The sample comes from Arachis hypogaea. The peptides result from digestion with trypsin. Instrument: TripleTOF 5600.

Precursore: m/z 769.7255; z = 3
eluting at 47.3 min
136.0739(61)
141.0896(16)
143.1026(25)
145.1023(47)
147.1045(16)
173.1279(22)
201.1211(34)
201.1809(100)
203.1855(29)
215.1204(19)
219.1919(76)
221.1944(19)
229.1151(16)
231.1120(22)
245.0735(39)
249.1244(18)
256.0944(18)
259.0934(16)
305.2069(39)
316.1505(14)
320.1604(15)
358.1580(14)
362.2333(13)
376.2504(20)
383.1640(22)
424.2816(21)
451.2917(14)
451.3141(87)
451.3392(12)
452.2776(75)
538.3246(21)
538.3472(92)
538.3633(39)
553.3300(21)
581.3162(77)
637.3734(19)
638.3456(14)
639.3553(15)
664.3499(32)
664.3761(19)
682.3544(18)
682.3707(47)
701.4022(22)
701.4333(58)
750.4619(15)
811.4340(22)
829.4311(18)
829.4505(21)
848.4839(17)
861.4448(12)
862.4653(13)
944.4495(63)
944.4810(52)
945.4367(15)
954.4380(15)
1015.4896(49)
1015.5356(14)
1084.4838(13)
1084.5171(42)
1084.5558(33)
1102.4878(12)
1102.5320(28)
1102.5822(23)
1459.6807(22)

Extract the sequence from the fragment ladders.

Precursor (3+) at m/z 769.7255: neutral mass 2306.155 Da.

The y ions, taken from the C-terminus, build up from water plus a proton (19.018):
y1 451.3141: +432.2963 = K(+304.21)
y2 538.3472: +87.0331 = S
y3 701.4022: +163.0550 = Y
y4 848.4839: +147.0817 = F
MH+ - last y ion: 1458.68 = an open gap

Series: b; read from: N-terminus; start: a proton (1.007):
b1 452.2776: +451.2703 = F with the terminal +304.21
b2 581.3162: +129.0386 = E
b3 682.3707: +101.0545 = T
b4 829.4311: +147.0604 = F
b6 1015.4896: +186.0585 = possibly A + D, or E + G
b7 1102.5320: +87.0424 = S
b(n) 1459.6807: +357.1487 = an open gap

Reading, N- to C-terminus: (itraq8)-FETF<186.0585>S<357.1487>FYSK(itraq8) (unresolved stretches are given as masses).

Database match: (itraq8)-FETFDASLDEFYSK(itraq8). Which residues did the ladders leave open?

Gap 186.0585 -> DA (186.064)
Gap 357.1487 -> LDE (357.154)
Peptide mass: 2306.157 Da (calculated).

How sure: almost certain, 99%
Annotation: 136.0739 [Y immonium]; 173.1279 [int SL-CO]; 201.1211 [int SL]; 229.1151 [int LD]; 245.0735 [int DE]; 316.1505 [int SLD]; 358.1580 [int LDE]; 424.2816 [a1]; 451.3141 [y1]; 452.2776 [b1]; 538.3472 [y2]; 553.3300 [a2]; 581.3162 [b2]; 664.3499 [b3-H2O]; 682.3544 [y9 2+]; 682.3707 [b3]; 701.4022 [y3]; 811.4340 [b4-H2O]; 829.4311 [b4]; 848.4839 [y4]; 944.4810 [b5]; 1015.4896 [b6]; 1084.5171 [b7-H2O]; 1102.5320 [b7]; 1459.6807 [b10]